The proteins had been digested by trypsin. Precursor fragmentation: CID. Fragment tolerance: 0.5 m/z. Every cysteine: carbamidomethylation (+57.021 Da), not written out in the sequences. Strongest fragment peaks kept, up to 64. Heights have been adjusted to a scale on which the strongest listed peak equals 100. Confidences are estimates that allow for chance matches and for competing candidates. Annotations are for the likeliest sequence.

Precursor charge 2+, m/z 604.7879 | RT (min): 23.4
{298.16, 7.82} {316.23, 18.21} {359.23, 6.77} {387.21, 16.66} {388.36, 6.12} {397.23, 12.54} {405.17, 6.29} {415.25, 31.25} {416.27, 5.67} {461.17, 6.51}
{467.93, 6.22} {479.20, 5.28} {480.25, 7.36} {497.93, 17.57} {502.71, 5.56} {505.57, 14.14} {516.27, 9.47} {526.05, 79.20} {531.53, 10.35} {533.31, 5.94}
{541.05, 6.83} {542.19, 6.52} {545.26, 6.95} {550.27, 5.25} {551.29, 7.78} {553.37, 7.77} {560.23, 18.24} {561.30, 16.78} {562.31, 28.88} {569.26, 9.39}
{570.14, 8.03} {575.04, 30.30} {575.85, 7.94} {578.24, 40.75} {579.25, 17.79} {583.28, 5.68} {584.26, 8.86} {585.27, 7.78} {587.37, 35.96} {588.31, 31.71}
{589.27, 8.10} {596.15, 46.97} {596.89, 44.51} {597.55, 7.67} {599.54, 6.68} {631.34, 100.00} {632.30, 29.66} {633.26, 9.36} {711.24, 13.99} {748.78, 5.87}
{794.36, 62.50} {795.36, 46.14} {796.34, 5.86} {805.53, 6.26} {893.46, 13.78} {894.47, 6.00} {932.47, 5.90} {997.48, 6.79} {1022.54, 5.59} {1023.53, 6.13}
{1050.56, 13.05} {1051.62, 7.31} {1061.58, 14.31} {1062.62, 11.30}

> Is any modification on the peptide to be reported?
Nope.

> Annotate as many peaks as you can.
b3-H2O (298.16); b3 (316.23); a4 or y3-H2O (387.21); b4-H2O (397.23); y3 (405.17); b4 (415.25); b4 13C (416.27); y4-H2O (516.27); b9^2 (531.53); b5-H2O (560.23); b5 (578.24); b5 13C (579.25); p-H2O^2 (596.15); y5 (631.34); y5 13C (632.30); y6 (794.36); y7 (893.46); y7 13C (894.47); b8 (932.47); y8 (1022.54); b9 (1061.58); b9 13C (1062.62)

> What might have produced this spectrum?
* VSEVYPEKEE 0.99